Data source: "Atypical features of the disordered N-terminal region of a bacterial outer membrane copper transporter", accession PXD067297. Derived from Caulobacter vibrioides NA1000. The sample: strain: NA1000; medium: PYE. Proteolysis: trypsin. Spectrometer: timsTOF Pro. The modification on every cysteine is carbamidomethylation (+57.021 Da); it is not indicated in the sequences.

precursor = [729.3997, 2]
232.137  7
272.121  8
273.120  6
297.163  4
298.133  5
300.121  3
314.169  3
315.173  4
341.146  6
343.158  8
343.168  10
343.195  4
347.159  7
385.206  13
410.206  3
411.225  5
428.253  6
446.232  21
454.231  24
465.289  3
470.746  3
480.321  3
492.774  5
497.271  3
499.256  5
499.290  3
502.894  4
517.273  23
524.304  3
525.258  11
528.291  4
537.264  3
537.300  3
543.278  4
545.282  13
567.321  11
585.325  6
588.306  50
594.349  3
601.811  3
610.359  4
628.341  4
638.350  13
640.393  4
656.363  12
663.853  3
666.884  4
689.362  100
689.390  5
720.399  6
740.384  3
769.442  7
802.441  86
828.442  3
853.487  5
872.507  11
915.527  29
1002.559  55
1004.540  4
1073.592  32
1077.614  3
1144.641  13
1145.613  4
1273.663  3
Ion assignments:
y2 +GR 232.137
y4 +VD 446.232
y5 +A 517.273
y6 +A 588.306
y7 +T 689.362
y8 +L 802.441
y9 +L 915.527
y10 +S 1002.559
y11 +A 1073.592
y11++ 537.300
y12 +A 1144.641
y13 +E 1273.663
b3 +LAE 314.169
b4 +A 385.206
b6 +AS 543.278
b7 +L 656.363
b8 +L 769.442
y5-H2O 499.256
y10-H2O++ 492.774
y11-H2O++ 528.291
y13-H2O++ 628.341
y14-H2O++ 663.853
b6-H2O 525.258
b7-H2O 638.350
precursor-H2O++ 720.399
AEA internal 272.121
AEAA internal 343.158
AASL internal 343.195
Possible sequences: {"LAEAASLLTAAVDGR": "99%"}
Mods: none
Precursor mass error: -2.5 ppm
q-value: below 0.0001
Source protein: LysR-family transcriptional regulator (CCNA_01174, A0A0H3C7A7)
Organism: Caulobacter vibrioides
Neutral mass: 1456.785 Da